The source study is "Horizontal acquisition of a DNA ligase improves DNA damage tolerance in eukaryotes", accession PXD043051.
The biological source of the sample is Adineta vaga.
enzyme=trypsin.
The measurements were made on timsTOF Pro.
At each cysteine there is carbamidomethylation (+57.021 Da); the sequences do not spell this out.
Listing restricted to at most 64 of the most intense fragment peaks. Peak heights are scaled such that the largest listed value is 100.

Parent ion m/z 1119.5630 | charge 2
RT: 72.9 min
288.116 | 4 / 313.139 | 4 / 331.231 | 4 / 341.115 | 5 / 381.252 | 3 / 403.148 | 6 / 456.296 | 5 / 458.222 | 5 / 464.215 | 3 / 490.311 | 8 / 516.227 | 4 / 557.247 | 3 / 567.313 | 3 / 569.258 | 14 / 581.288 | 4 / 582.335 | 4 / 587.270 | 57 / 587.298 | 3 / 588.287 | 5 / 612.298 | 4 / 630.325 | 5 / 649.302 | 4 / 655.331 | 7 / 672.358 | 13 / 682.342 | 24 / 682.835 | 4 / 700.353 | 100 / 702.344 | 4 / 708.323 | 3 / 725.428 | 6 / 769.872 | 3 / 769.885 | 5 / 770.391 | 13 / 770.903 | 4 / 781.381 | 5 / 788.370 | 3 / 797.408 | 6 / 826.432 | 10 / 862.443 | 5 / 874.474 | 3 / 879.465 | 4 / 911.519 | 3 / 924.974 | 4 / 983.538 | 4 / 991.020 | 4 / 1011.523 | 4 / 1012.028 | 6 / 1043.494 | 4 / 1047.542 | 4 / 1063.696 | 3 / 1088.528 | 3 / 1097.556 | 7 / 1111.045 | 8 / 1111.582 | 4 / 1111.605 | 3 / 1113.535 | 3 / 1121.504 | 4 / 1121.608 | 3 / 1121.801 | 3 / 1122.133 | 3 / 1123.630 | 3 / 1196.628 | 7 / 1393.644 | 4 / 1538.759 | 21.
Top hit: DTGELALPGGMVDAGEHVSAAIK
ID confidence: high
PTMs: none; Error: +5.2 ppm; Share of listed intensity explained: 62%; Observed mass: 2237.111 Da; Residues whose order the peaks leave open: D1-T2, G3-E4, G9-M11, D13-E16, H17-A20, A21-K23
Peak labels:
331.231	y3
403.148	b4
516.227	b5
569.258	b6-18
587.270	b6
655.331	y13-18(2+)
672.358	a7
682.342	b7-18
700.353	b7
725.428	y7
769.885	y16(2+)
797.408	b8
826.432	y17(2+)
1011.523	y21(2+)
1012.028	y21(2+) iso1
1097.556	y11
1111.045	p-17(2+)
1196.628	y12
1538.759	y16